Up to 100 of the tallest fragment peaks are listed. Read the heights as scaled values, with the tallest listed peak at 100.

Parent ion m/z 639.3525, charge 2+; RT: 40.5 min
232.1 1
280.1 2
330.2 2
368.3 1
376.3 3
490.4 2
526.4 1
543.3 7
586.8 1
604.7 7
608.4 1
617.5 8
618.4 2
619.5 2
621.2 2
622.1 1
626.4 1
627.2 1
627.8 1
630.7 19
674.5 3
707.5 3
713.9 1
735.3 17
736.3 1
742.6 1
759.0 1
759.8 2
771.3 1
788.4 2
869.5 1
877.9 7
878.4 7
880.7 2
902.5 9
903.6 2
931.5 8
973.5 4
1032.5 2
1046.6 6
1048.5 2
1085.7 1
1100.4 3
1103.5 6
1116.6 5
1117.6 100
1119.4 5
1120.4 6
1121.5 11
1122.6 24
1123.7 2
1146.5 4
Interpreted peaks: 543.3 = y5, 674.5 = y6 +M, 902.5 = y8 +NN, 376.3 = b1 +[+304.2071]-A, 490.4 = b2 +N, 735.3 = b4 +NM, 931.5 = b6 +PV, 1103.5 = b8 +TA, 330.2 = y3-NH3, 707.5 = a4, 736.3 = b4 isotope, 903.6 = y8 isotope
Best candidate: [+304.2071]-ANNMPVTAR, near certain
Modifications: a TMTpro tag on the N-terminus
Molecular formula: C47[13C]7H93N15[15N]2O16S
Matched intensity: 20%
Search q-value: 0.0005
Protein match: Peroxiredoxin-6 (Prdx6, Q6A0D0)
Organism: Mus musculus
Measured neutral mass: 1276.690 Da
Specificity: one end was not made by the enzyme
Stretches of unproven order: P5-V6, T7-A8

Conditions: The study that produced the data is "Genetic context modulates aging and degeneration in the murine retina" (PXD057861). Taxonomy: Mus musculus. Sample conditions: material: retina; mixed conditions: nine mouse strains at 4, 12 and 18 months, both sexes, plus pooled carrier channel. The proteins had been digested by trypsin. Fragment spectra were generated by CID and measured on Orbitrap Eclipse. Fragment m/z values are accurate only to about 0.5.